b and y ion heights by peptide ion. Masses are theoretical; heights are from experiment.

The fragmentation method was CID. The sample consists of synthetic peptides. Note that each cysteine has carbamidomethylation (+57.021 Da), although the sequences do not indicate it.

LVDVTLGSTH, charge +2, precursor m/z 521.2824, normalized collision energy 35
156.077 <200> (y1) / 213.160 <2600> (b2) / 257.124 <200> (y2) / 328.187 <2200> (b3) / 344.156 <1200> (y3) / 401.178 <5400> (y4) /
415.206 <100> (y8++) / 427.255 <2000> (b4) / 464.740 <200> (y9++) / 514.262 <2000> (y5) / 528.303 <500> (b5) / 615.310 <5200> (y6) /
641.387 <2500> (b6) / 698.408 <800> (b7) / 714.378 <1300> (y7) / 785.440 <200> (b8) / 829.405 <10000> (y8) / 928.473 <200> (y9)

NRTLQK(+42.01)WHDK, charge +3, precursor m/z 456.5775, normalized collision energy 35
147.113 <800> (y1) / 186.603 <300> (b3++) / 200.103 <200> (y3++) / 243.145 <300> (b4++) / 262.140 <2900> (y2) / 271.151 <900> (b2) /
293.143 <1801> (y4++) / 307.174 <800> (b5++) / 372.199 <1400> (b3) / 378.195 <2400> (y5++) / 392.227 <3101> (b6++) / 399.199 <3101> (y3) /
442.225 <1400> (y6++) / 485.283 <5000> (b4) / 498.767 <400> (y7++) / 549.291 <600> (y8++) / 553.796 <3201> (b8++) / 585.278 <7002> (y4) /
611.310 <10000> (b9++) / 613.342 <2700> (b5) / 627.341 <600> (y9++) / 755.383 <5098> (y5) / 783.447 <2600> (b6) / 883.442 <500> (y6) /
969.526 <1000> (b7)

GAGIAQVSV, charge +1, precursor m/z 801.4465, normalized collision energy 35
299.171 <400> (b4) / 304.187 <100> (y3) / 370.208 <600> (b5) / 432.245 <500> (y4) / 498.267 <1100> (b6) / 503.282 <600> (y5) /
597.336 <10000> (b7) / 616.366 <100> (y6) / 673.388 <700> (y7) / 684.367 <4399> (b8)

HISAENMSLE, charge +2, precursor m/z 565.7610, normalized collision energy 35
251.150 <200> (b2) / 261.145 <3000> (y2) / 338.182 <100> (b3) / 348.177 <2000> (y3) / 392.176 <700> (b7++) / 409.219 <200> (b4) /
435.692 <1700> (b8++) / 479.217 <900> (y4) / 492.234 <5801> (b9++) / 538.262 <1500> (b5) / 593.260 <900> (y5) / 652.305 <900> (b6) /
722.303 <200> (y6) / 783.345 <4700> (b7) / 870.377 <6401> (b8) / 880.372 <200> (y8) / 983.461 <10000> (b9)

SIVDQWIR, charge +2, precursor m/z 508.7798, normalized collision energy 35
175.119 <800> (y1) / 201.123 <2600> (b2) / 288.203 <800> (y2) / 300.192 <800> (b3) / 408.722 <2300> (y6++) / 415.219 <400> (b4) /
474.282 <900> (y3) / 543.277 <300> (b5) / 602.341 <700> (y4) / 717.368 <3201> (y5) / 729.357 <400> (b6) / 816.436 <10000> (y6) /
842.441 <1100> (b7)

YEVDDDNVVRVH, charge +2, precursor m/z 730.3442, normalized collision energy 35
255.145 <700> (y2) / 293.113 <3601> (b2) / 392.182 <600> (b3) / 411.246 <5801> (y3) / 419.730 <200> (y7++) / 477.244 <900> (y8++) /
507.209 <1200> (b4) / 510.315 <7700> (y4) / 534.757 <1400> (y9++) / 584.291 <10000> (y10++) / 603.275 <1200> (b10++) / 609.383 <2000> (y5) /
622.235 <1400> (b5) / 648.813 <1200> (y11++) / 652.810 <800> (b11++) / 723.426 <3201> (y6) / 737.262 <200> (b6) / 838.453 <4900> (y7) /
851.305 <500> (b7) / 950.374 <1801> (b8) / 953.480 <5400> (y8) / 1049.442 <1000> (b9) / 1068.507 <5400> (y9) / 1167.575 <4099> (y10) /
1205.543 <3701> (b10) / 1296.618 <200> (y11) / 1304.612 <7798> (b11)

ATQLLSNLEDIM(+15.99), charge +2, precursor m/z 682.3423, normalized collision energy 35
279.137 <1100> (y2) / 301.151 <300> (b3) / 394.164 <1400> (y3) / 414.235 <1300> (b4) / 523.207 <2700> (y4) / 527.319 <6099> (b5) /
614.351 <2200> (b6) / 636.291 <3101> (y5) / 728.394 <900> (b7) / 750.334 <2800> (y6) / 837.366 <10000> (y7) / 841.478 <2400> (b8) /
950.450 <1801> (y8) / 970.520 <2200> (b9) / 1063.534 <400> (y9) / 1085.547 <1500> (b10) / 1198.631 <8999> (b11)

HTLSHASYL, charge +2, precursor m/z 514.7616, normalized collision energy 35
239.114 <1428> (b2) / 288.648 <1270> (b5++) / 295.165 <3333> (y2) / 295.650 <635> (y5++) / 324.167 <1270> (b6++) / 339.166 <317> (y6++) /
352.198 <159> (b3) / 367.683 <5239> (b7++) / 382.197 <635> (y3) / 439.230 <1270> (b4) / 449.214 <10000> (b8++) / 453.234 <635> (y4) /
576.289 <952> (b5) / 590.293 <159> (y5) / 647.326 <2063> (b6) / 677.325 <476> (y6) / 734.358 <1904> (b7) / 790.409 <1428> (y7) /
891.457 <952> (y8) / 897.421 <476> (b8)

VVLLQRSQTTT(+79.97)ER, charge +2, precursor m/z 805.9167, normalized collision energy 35
304.162 <10000> (y2) / 312.228 <300> (b3) / 355.240 <500> (b6++) / 398.756 <100> (b7++) / 408.168 <200> (y6++) / 425.312 <200> (b4) /
462.785 <700> (b8++) / 485.176 <800> (y3) / 513.309 <400> (b9++) / 553.371 <700> (b5) / 586.223 <1500> (y4) / 593.764 <400> (y9++) /
650.306 <400> (y10++) / 654.340 <1000> (b11++) / 687.271 <2600> (y5) / 706.848 <2000> (y11++) / 709.472 <4199> (b6) / 718.861 <900> (b12++) /
756.383 <2300> (y12++) / 902.362 <2500> (y7) / 924.562 <3601> (b8) / 1025.610 <2700> (b9) / 1058.463 <900> (y8) / 1126.658 <2100> (b10) /
1299.605 <200> (y10) / 1412.689 <400> (y11) / 1436.714 <2200> (b12)

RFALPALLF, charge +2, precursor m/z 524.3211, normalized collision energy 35
166.086 <300> (y1) / 279.170 <1000> (y2) / 385.240 <1500> (b7++) / 441.782 <10000> (b8++) / 488.298 <400> (b4) / 560.344 <400> (y5) /
656.388 <200> (b6) / 769.472 <2900> (b7) / 882.556 <1100> (b8)

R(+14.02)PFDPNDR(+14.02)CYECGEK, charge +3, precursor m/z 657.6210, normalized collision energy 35
493.208 <500> (y4) / 513.759 <200> (b8++) / 530.272 <5000> (b4) / 558.234 <1000> (y8++) / 593.775 <200> (b9++) / 615.748 <100> (y9++) /
622.250 <200> (y5) / 627.325 <400> (b5) / 675.306 <100> (b10++) / 721.295 <10000> (y11++) / 739.828 <800> (b11++) / 785.313 <100> (y6) /
819.843 <100> (b12++) / 848.354 <300> (b13++) / 856.395 <400> (b7) / 900.869 <300> (y14++) / 912.875 <1300> (b14++)

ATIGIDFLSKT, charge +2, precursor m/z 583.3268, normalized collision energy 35
173.092 <400> (b2) / 248.160 <1600> (y2) / 286.176 <600> (b3) / 298.176 <400> (y5++) / 335.193 <2200> (y3) / 343.198 <1200> (b4) /
355.690 <400> (y6++) / 412.232 <300> (y7++) / 440.742 <400> (y8++) / 448.277 <1400> (y4) / 456.282 <10000> (b5) / 497.284 <8301> (y9++) /
523.798 <9702> (b10++) / 547.808 <3101> (y10++) / 571.309 <7202> (b6) / 595.345 <1300> (y5) / 710.372 <6299> (y6) / 718.377 <1801> (b7) /
823.456 <2500> (y7) / 831.461 <4099> (b8) / 880.477 <8501> (y8) / 918.493 <5298> (b9) / 993.562 <3799> (y9) / 1046.588 <7998> (b10)

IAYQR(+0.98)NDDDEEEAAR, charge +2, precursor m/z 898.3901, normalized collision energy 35
317.193 <800> (y3) / 348.192 <400> (b3) / 431.706 <100> (b7++) / 446.236 <1200> (y4) / 476.250 <1200> (b4) / 575.278 <1200> (y5) /
633.336 <500> (b5) / 660.769 <500> (y11++) / 704.321 <1700> (y6) / 724.798 <1700> (y12++) / 747.378 <300> (b6) / 775.816 <300> (b13++) /
806.330 <5098> (y13++) / 811.334 <100> (b14++) / 819.348 <2000> (y7) / 841.848 <300> (y14++) / 862.405 <600> (b7) / 934.375 <2600> (y8) /
977.432 <500> (b8) / 1049.402 <2700> (y9) / 1092.459 <400> (b9) / 1163.445 <10000> (y10) / 1221.502 <200> (b10) / 1320.530 <2400> (y11) /
1350.544 <400> (b11) / 1448.588 <200> (y12) / 1479.587 <500> (b12) / 1550.624 <400> (b13) / 1611.652 <100> (y13) / 1621.661 <600> (b14)